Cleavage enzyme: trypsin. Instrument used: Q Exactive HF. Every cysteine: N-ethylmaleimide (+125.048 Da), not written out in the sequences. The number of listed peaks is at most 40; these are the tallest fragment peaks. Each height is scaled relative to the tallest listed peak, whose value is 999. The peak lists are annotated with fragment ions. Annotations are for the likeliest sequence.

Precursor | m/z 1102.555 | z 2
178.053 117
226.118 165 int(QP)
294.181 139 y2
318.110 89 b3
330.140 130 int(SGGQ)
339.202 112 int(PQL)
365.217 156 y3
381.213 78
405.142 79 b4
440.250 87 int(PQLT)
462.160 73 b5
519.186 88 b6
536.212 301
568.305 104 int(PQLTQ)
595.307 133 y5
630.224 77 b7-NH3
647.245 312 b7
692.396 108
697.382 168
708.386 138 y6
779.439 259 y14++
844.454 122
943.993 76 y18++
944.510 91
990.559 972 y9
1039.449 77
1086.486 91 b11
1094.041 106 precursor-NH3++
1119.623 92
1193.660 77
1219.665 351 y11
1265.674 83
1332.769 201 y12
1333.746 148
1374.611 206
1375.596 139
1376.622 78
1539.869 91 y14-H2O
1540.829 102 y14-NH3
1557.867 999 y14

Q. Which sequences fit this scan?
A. MADSGGQPQLTQPGKLTEAFK
P(correct): 0.99
Competing matches: none found

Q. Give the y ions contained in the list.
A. y2, y3, y5, y6, y9, y11, y12, y14 and y18.

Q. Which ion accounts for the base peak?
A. At m/z 1557.867 the ion is y14, which denotes the last 14 residues (PQLTQPGKLTEAFK), charge 1+.

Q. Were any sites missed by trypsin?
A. Yes, 1: after K15.